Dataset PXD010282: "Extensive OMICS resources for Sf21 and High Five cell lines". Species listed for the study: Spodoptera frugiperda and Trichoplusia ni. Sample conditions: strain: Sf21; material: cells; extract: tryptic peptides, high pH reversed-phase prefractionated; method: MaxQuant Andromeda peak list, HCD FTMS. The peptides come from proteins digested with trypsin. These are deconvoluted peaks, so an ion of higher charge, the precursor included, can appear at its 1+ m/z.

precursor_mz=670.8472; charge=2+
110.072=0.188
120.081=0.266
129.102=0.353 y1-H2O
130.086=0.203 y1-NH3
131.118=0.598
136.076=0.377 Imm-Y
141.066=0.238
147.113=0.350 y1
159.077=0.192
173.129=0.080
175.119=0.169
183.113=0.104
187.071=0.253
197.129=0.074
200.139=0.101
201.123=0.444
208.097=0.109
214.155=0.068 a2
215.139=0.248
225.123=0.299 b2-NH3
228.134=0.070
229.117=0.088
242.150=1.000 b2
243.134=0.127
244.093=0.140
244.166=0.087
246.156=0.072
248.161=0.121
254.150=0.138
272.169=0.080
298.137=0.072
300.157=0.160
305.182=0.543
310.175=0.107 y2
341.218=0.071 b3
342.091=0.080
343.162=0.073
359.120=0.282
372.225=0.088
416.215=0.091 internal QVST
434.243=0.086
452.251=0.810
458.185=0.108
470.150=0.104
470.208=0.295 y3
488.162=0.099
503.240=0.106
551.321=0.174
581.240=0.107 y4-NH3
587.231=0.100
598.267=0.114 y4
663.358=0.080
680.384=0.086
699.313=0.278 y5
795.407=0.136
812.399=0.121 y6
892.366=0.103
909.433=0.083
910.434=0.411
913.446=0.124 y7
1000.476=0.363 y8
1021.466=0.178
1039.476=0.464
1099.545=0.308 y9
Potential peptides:
#1 LQVSTLTQC[+57.0215]YK: 0.99
Mods: carbamidomethylation on C9; Chemical formula: C58H97N15O19S; Explained intensity: 35%; Observed mass: 1339.680 Da; Stretches of unproven order: L1-Q2